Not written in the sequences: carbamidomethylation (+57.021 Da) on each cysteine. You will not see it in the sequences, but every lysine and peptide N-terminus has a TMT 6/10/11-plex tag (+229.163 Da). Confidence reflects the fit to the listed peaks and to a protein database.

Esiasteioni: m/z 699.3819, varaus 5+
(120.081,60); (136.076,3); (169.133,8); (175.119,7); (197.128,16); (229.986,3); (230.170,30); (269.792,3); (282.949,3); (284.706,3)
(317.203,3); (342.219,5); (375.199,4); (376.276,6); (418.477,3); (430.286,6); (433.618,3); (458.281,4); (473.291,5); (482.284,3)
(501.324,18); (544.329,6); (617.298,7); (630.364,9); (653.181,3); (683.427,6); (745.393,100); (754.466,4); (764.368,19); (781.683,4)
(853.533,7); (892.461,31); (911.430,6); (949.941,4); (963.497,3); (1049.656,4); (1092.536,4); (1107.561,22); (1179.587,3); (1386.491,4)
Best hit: SLAEDFAEQPIKDAVITVPVFFNQAER
Reliability: high, 99%
Modified residues: only the fixed ones; Molecular formula: C154[13C]8H252N36[15N]2O47; Mass error: +0.7 ppm; Explained intensity: 86%; Bonds covered: 14 of 26; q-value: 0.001; Protein match: Hypoxia up-regulated protein 1 (HYOU1, Q9Y4L1); Order taken from the database: Q9-V18, P19-V20, N23-Q24, A25-E26
Explained peaks: 120.081: imm(F), 169.133: VP-CO internal, 175.119: y1, 197.128: VP internal, 230.170: tag ion, 317.203: b1, 375.199: y3, 430.286: b2, 473.291: KD internal, 501.324: b3, 544.329: KDA internal, 617.298: y5, 630.364: b4, 683.427: PIKD internal, 745.393: b5, 754.466: PIKDA internal, 764.368: y6, 853.533: PIKDAV internal, 892.461: b6, 911.430: y7, 963.497: b7, 1092.536: b8, 1107.561: y9

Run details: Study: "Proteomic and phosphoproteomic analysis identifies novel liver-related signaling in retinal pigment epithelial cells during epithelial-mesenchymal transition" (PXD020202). The sample originates from Homo sapiens. Sample details: strain: hiPSC-derived retinal pigment epithelium (from IMR-90 fibroblast iPSCs); material: cells. The peptides result from digestion with trypsin. Which instrument? Q Exactive. The software merged each recognised isotope cluster into one peak at charge 1.